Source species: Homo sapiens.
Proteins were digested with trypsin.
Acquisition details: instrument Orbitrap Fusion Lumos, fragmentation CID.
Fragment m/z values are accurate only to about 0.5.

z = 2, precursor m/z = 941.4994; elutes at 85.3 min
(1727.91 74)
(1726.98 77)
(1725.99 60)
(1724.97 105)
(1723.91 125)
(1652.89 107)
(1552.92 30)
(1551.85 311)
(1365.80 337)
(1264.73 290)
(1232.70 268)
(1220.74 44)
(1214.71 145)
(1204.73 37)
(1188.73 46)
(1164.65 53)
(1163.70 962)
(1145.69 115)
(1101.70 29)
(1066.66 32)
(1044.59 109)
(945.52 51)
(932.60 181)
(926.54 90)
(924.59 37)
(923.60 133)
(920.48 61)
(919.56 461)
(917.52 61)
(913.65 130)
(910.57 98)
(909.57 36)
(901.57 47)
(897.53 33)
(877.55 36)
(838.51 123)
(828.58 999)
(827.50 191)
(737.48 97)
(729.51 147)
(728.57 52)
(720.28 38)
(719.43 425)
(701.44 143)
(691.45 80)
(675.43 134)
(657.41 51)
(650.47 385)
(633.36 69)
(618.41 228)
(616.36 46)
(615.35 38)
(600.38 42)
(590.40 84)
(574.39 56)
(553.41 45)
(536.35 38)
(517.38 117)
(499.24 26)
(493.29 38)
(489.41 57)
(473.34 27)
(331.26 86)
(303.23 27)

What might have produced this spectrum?
#1 [TMT6plex]-TWTTPEVTSPPPSPR 0.99

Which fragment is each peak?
{"1163.70": "y11+", "919.56": "y9-H2O+", "719.43": "b4+", "650.47": "y6+", "1365.80": "y13+", "1551.85": "y14+", "1264.73": "y12+", "1232.70": "b9+", "618.41": "b3+", "932.60": "precursor-H2O++", "1214.71": "b9-H2O+", "701.44": "b4-H2O+", "838.51": "y8+", "517.38": "b2+", "1145.69": "b8+", "1044.59": "b7+", "737.48": "y7+", "331.26": "b1+", "590.40": "a3+", "691.45": "a4+", "633.36": "y6-NH3+", "917.52": "a6+", "489.41": "a2+", "1164.65": "y11+ isotope", "945.52": "b6+", "553.41": "y5+", "600.38": "b3-H2O+", "536.35": "y5-NH3+", "720.28": "b4+ isotope", "1204.73": "a9+", "1066.66": "y10+", "1552.92": "y14+ isotope", "303.23": "a1+", "499.24": "b2-H2O+"}

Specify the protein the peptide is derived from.
Rab9 effector protein with kelch motifs (RABEPK, Q7Z6M1), residues 125 to 139.

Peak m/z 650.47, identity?
m/z 650.47, ion y6+, the last 6 residues (PPPSPR), charge 1+.